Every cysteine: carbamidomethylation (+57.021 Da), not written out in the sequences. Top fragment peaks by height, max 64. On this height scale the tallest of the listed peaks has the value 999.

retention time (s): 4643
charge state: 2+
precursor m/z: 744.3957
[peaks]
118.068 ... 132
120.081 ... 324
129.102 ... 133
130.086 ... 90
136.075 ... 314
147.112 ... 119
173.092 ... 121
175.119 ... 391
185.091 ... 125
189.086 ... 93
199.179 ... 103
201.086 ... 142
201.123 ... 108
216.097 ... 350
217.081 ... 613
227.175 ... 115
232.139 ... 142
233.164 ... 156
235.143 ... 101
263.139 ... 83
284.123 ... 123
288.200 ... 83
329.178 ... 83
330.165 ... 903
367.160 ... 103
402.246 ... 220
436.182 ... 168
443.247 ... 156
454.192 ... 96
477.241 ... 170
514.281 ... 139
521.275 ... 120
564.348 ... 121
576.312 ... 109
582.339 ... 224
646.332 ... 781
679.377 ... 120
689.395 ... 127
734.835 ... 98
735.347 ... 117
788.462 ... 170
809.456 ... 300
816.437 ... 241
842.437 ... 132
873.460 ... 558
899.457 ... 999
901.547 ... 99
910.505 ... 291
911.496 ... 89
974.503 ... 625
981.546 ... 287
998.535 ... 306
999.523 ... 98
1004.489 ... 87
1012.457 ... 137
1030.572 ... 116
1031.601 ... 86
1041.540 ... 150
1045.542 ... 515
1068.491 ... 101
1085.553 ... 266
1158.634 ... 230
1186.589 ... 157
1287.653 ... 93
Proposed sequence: SELLATGGIPM[Oxidation]GIGR 0.99
Formula: C63H110N18O21S | Theoretical neutral mass: 1486.7814 Da | Mass error: -3.0 ppm | Share of listed intensity explained: 52% | Precursor neutral mass: 1486.777 Da | Residues the ladder does not order: S1-E2, G8-I9, P10-M11, G12-I13
Ion assignments:
| m/z | ion |
|---|---|
| 173.092 | internal AT |
| 175.119 | y1 |
| 189.086 | a2 |
| 199.179 | internal LL-CO |
| 216.097 | internal TGG |
| 217.081 | b2 |
| 227.175 | internal LL |
| 232.139 | y2 |
| 329.178 | internal TGGI |
| 330.165 | b3 |
| 402.246 | y4 |
| 443.247 | b4 |
| 514.281 | b5 |
| 646.332 | y6 |
| 809.456 | y9-CH4SO |
| 816.437 | y8 |
| 873.460 | y9 |
| 910.505 | y10-CH4SO |
| 974.503 | y10 |
| 981.546 | y11-CH4SO |
| 1045.542 | y11 |
| 1158.634 | y12 |

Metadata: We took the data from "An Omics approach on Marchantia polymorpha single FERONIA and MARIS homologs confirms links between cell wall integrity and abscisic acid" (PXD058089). The sample derives from Marchantia polymorpha. Recorded for this sample: run type: fraction series; material: thallus with rhizoids; pooled conditions: Tak-1, Tak-2, Mpfer-1, Mpmri-1; extract: strong cation exchange fractionation; fraction: SCX fraction 6. Enzyme used for proteolysis: trypsin. Acquisition: HCD on Q Exactive Plus.